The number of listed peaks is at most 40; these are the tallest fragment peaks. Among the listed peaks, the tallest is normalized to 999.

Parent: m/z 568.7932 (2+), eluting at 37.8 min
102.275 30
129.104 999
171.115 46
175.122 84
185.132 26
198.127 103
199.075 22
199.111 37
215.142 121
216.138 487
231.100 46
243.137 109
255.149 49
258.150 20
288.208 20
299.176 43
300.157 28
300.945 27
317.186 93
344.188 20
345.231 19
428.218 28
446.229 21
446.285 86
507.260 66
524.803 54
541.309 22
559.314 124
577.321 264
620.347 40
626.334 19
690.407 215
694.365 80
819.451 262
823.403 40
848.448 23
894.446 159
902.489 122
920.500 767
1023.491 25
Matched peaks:
175.12: y1
215.14: a2
243.14: b2
288.21: y2
345.23: y3
694.37: y6
823.40: y7
894.45: y8
1023.49: y9
Assignment: LEAEGYEGIR
Confidence: fairly high, 90%
Alternatives: none
PTMs: none; Formula: C49H77N13O18; Theoretical neutral mass: 1135.5510 Da; Mass error: +18.4 ppm; Matched intensity: 14%; Bond coverage: 7 of 9; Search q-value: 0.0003; From protein: Fe-S cluster assembly ATPase SufC (sufC, A0A291KH10); Position in protein: 238-247; Organism: Brochothrix thermosphacta; Precursor neutral mass: 1135.572 Da; Order taken from the database: G5-E7
Likely interfering peptide: SKTEIMSALR (2+, m/z 568.32): b2 216.14, b3 317.19, b4 446.23, b5 559.31, y5 577.32, y6 690.41, y7 819.45, y8 920.50

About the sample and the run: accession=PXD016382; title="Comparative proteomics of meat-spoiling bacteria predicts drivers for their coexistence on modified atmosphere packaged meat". Conditions of this sample: material: bacterial cells; medium: meat simulation medium; time: exponential growth phase. Protease used: trypsin. How were the spectra acquired? On Q Exactive HF-X, using HCD.